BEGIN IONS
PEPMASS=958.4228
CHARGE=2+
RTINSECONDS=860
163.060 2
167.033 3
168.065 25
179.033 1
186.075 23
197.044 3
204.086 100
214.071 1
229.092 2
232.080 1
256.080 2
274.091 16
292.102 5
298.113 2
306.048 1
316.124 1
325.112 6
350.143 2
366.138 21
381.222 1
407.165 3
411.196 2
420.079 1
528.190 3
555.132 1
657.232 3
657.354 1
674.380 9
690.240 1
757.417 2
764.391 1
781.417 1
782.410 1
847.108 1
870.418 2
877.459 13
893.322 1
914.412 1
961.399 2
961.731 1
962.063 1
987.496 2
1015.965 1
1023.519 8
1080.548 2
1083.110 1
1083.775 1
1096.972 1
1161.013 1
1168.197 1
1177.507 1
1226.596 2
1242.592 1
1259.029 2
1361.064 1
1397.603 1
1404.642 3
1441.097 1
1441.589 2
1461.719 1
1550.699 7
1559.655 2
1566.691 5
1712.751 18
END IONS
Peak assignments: none
What it could be: unidentified

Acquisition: Digestion enzyme: trypsin. Tandem mass spectra were obtained by HCD.